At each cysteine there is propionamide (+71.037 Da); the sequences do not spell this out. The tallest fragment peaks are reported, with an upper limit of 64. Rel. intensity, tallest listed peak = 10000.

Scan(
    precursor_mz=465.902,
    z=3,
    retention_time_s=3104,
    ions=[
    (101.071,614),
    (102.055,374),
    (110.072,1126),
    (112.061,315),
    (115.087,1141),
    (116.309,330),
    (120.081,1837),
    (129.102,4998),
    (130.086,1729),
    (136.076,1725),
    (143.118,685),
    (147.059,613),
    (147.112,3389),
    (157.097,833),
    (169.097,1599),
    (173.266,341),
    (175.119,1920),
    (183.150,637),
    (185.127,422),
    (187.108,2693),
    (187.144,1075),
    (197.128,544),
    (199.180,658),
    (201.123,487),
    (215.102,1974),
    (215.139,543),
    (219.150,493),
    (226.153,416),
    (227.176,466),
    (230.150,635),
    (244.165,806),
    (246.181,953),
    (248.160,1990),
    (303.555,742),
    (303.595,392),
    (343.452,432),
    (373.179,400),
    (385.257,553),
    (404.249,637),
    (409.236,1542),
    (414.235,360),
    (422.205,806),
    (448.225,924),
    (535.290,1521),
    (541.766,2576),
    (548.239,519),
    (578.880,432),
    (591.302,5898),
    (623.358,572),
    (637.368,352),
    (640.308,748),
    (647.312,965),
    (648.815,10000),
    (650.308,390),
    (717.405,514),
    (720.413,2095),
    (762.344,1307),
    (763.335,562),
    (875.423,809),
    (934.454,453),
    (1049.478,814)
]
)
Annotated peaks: 147.112 -> y1 +K, 248.160 -> y2 +T, 422.205 -> y3 +C, 535.290 -> y4 +L, 541.766 -> y8^2, 591.302 -> y9^2 +V, 648.815 -> y10^2 +D, 215.102 -> b2 +VD, 129.102 -> y1-H2O, 130.086 -> y1-NH3, 230.150 -> y2-H2O, 640.308 -> y10-NH3^2, 187.108 -> a2, 102.055 -> immonium E, 120.081 -> immonium F
Leading candidate: VDVFREDLCTK (confident, 99%)
Bonds covered: 7 of 10
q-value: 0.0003
Protein match: Proteasome activator complex subunit 1 (PSME1, Q4U5R3)
Protein positions: 14-24
Species: Bos taurus
Neutral mass: 1394.684 Da

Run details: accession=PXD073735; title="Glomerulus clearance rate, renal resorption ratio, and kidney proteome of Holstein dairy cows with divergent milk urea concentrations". The sample originates from Bos taurus. The proteins had been digested by trypsin. Instrument | Q Exactive HF.